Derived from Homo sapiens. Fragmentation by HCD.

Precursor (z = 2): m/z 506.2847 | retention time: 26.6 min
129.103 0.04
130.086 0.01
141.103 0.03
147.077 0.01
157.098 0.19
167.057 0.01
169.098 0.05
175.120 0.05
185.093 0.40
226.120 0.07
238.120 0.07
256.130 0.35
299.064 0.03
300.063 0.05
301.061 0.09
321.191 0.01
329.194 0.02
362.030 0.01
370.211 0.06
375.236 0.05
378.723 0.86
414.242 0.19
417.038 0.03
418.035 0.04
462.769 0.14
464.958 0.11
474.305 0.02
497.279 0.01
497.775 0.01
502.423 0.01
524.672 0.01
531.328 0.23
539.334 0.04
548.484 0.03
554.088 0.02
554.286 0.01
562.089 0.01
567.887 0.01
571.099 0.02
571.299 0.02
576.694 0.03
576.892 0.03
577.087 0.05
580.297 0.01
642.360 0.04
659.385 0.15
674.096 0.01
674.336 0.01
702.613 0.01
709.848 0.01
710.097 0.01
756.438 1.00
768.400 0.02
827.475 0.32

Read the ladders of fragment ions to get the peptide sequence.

Precursor: m/z 506.2847; charge: 2+; neutral mass: 1010.555 Da.

y series, C-terminal end first, starting from the mass of water plus a proton (19.018):
y1 175.120: +156.102 = R
y3 375.236: +200.116 = a gap that may be L/I + S, or T + V (this step gives no order)
y4 474.305: +99.069 = V
y5 531.328: +57.023 = G
y6 659.385: +128.057 = Q
y7 756.438: +97.053 = P
y8 827.475: +71.037 = A
Interval from the last y ion to the full peptide (MH+): 184.09 = a gap that may be P + S (this step gives no order)

From the N-terminus, the b series, with one proton (1.007) as its origin:
b2 185.093: +184.086 = a gap that may be P + S (this step gives no order)
b3 256.130: +71.037 = A

What the steps support is [184.086 Da]APQGV[200.116 Da]R; they leave the rest open.

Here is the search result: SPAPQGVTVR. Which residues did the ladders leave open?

The gap of 184.086 is SP, calculated 184.085.
The gap of 200.116 is TV, calculated 200.116.
Its calculated mass is 1010.551 Da, and the precursor gives 1010.555.

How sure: very strong, 99%
Ion assignments:
141.103	int. PA-CO
157.098	a2
169.098	int. PA
175.120	y1
185.093	b2
226.120	int. PQ
238.120	b3-H2O
256.130	b3
321.191	y6-H2O²⁺
370.211	y7-NH3²⁺
375.236	y3
378.723	y7²⁺
414.242	y8²⁺
462.769	y9²⁺
474.305	y4
497.279	p-H2O²⁺
497.775	p-NH3²⁺
531.328	y5
642.360	y6-NH3
659.385	y6
756.438	y7
827.475	y8